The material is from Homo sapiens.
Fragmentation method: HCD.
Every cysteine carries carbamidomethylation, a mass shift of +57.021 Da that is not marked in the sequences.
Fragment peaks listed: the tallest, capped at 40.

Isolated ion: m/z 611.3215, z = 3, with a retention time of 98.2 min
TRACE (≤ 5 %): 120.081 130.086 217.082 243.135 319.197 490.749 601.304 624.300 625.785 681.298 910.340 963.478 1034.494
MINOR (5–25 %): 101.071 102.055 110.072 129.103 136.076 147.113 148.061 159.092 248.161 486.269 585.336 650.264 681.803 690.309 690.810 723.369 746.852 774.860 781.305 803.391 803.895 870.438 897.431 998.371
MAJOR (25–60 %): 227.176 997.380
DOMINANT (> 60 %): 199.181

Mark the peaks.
{"y1 +K": 147.11, "y2 +T": 248.16, "y3 +A": 319.20, "y8": 897.43, "y9 +H": 1034.49, "y11^2 +TD": 625.79, "y12^2 +E": 690.31, "y13^2 +I": 746.85, "y14^2 +I": 803.39, "b2 +LI": 227.18, "y1-18": 129.10, "y1-17": 130.09, "y12-18^2": 681.30, "y12-17^2": 681.80, "a2": 199.18, "int. TD": 217.08, "int. IE": 243.14, "immonium E": 102.06, "immonium H": 110.07, "immonium Y": 136.08, "y12^2 M+1": 690.81, "y14^2 M+1": 803.90}

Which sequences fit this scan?
LIIIETDHNAYTEATK
How sure: 99%

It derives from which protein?
Splicing factor 3B subunit 3 (SF3B3, Q15393), residues 797 to 812.

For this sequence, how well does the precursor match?
With a calculated m/z of 611.3194, the error comes to +3.4 ppm.

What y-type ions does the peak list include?
y1, y2, y3, y8, y9, y11, y12, y13 and y14.

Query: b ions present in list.
b2.